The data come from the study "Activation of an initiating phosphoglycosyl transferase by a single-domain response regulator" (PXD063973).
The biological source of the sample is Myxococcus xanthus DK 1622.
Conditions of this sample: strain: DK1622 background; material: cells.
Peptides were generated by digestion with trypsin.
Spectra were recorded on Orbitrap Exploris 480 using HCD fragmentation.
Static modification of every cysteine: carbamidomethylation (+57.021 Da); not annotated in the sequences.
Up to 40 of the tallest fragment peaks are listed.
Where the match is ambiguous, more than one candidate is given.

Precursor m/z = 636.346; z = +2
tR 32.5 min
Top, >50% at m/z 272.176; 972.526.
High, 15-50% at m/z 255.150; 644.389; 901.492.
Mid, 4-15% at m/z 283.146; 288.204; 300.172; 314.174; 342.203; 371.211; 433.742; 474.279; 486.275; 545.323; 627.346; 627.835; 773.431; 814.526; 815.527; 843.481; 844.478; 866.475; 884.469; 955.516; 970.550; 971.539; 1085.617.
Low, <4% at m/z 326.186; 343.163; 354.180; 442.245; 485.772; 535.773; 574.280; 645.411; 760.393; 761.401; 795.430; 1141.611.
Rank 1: WIAQEVAWLR
Certainty: near certain, 99%
Calculated mass: 1270.6822 Da
Intensity explained: 69%
Bonds covered: 8 of 9
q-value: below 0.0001
Source protein: ABC transporter, ATP-binding protein (MXAN_2407, Q1D9P6)
Annotation: 272.176 = a2, 288.204 = y2, 300.172 = b2, 371.211 = b3, 442.245 = y7-H2O^2, 474.279 = y3, 545.323 = y4, 627.346 = precursor-H2O^2, 627.835 = precursor-NH3^2, 644.389 = y5, 773.431 = y6, 884.469 = y7-NH3, 901.492 = y7, 955.516 = y8-NH3, 972.526 = y8, 1085.617 = y9